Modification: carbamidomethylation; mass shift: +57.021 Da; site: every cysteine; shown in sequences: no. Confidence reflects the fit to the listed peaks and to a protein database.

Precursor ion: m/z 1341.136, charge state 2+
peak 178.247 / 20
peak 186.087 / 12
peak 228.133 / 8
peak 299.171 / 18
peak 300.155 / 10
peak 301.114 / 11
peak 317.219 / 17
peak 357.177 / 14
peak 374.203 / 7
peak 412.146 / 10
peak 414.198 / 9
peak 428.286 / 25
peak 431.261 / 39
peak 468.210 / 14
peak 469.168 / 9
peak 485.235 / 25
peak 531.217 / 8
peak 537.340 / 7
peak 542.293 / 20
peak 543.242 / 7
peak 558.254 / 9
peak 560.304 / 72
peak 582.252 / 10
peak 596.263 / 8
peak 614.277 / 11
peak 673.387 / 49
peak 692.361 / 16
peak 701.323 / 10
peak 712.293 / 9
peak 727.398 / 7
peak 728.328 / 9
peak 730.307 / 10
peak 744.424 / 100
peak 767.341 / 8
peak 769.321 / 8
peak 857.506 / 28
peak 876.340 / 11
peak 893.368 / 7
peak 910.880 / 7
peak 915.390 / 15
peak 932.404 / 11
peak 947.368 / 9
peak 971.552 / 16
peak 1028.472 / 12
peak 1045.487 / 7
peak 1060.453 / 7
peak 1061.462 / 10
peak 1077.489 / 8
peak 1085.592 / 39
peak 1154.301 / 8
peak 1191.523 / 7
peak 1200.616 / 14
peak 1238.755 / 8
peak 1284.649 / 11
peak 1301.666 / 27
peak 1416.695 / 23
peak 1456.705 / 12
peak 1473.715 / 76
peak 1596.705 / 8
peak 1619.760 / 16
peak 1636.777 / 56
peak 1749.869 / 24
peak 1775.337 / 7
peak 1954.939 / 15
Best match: ADLGQENGFLYGDTDNNIAIENGLK (0.99)
Elemental formula: C115H177N31O43 | Theoretical neutral mass: 2680.2617 Da | Backbone bonds with an ion: 18 of 24 | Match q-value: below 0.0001 | Observed mass: 2680.257 Da | Stretches of unproven order: A1-L3, N7-F9, G23-K25
Labelled peaks: 317.219 (y3), 431.261 (y4), 560.304 (y5), 673.387 (y6), 744.424 (y7), 857.506 (y8), 971.552 (y9), 1085.592 (y10), 1200.616 (y11), 1301.666 (y12), 1416.695 (y13), 1473.715 (y14), 1636.777 (y15), 1749.869 (y16), 300.155 (b3), 357.177 (b4), 485.235 (b5), 614.277 (b6), 932.404 (b9), 1045.487 (b10), 542.293 (y5-H2O), 727.398 (y7-NH3), 1284.649 (y12-NH3), 1619.760 (y15-NH3), 468.210 (b5-NH3), 596.263 (b6-H2O), 915.390 (b9-NH3), 1028.472 (b10-NH3), 1191.523 (b11-NH3), 186.087 (internal GQ), 228.133 (internal NI), 299.171 (internal LGQ), 301.114 (internal ENG), 414.198 (internal DLGQ)

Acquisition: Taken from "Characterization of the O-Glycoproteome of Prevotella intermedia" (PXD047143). Sample species: Prevotella intermedia ATCC 25611 = DSM 20706. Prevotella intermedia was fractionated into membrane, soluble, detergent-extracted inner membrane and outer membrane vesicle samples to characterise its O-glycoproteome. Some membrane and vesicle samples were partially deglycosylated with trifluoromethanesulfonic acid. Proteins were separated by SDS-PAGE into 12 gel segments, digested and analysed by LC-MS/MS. Proteins were proteolysed with trypsin. The peptides were measured on Orbitrap Fusion Lumos.